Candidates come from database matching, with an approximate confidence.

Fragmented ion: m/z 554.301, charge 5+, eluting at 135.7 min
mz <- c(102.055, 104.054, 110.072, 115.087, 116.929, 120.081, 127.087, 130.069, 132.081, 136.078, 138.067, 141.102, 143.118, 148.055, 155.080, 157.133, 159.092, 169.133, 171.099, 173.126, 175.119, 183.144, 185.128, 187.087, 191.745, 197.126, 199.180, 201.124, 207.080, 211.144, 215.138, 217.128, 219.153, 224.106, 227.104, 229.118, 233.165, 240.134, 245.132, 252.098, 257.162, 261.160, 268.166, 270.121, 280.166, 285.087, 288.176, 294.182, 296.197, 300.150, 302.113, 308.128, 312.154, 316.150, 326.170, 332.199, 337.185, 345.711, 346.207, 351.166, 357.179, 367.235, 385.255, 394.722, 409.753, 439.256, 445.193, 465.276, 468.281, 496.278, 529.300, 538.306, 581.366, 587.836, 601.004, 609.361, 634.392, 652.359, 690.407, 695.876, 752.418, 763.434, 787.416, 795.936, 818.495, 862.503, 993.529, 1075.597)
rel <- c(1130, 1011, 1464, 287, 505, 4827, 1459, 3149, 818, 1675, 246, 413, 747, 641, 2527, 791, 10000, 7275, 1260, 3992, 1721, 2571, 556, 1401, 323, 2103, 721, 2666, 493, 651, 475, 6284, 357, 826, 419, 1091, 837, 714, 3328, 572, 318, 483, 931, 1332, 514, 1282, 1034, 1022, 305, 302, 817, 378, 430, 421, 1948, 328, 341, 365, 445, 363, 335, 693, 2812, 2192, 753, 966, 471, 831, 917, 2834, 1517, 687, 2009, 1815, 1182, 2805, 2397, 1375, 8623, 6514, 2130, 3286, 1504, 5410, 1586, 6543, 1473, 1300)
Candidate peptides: {"PVELGLWDGPLSLSEVEQKPAHPLR": 0.99}
Chemical formula: C126H199N33O37; Monoisotopic mass: 2766.4705 Da; Matched intensity: 57%; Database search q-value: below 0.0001; Measured neutral mass: 2766.469 Da; Order taken from the database: P1-V2, W7-G9, P10-L11, E17-Q18, P20-H22, P23-L24
Ion assignments: 102.055 imm. E; 110.072 imm. H; 127.087 GP-CO internal; 155.080 GP internal; 159.092 imm. W; 169.133 a2; 175.119 y1; 197.126 b2; 201.124 LS internal; 211.144 PL internal; 229.118 VE internal; 257.162 QK internal; 268.166 GPL internal; 302.113 WD internal; 316.150 SEV internal; 326.170 b3; 345.711 y6^2; 357.179 VEQ internal; 385.255 y3; 409.753 y7^2; 439.256 b4; 445.193 SEVE internal; 465.276 y8-NH3^2; 468.281 a5; 496.278 b5; 529.300 y9-H2O^2; 538.306 y9^2; 581.366 a6; 587.836 y10^2; 601.004 y16^3; 609.361 b6; 652.359 y11^2; 690.407 y6; 695.876 y12^2; 752.418 y13^2; 787.416 y14-NH3^2; 795.936 y14^2; 818.495 y7; 1075.597 y9

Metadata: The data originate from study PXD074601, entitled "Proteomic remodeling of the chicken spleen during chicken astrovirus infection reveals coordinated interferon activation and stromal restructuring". The sample under study is from Gallus gallus. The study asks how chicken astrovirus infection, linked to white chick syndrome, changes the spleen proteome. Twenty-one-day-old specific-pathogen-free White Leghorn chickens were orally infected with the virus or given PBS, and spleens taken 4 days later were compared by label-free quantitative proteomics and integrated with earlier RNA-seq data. Sample details: strain: specific-pathogen-free White Leghorn; material: spleen; time: 4 days post-infection. Protease used: trypsin. Instrument for these spectra: Q Exactive.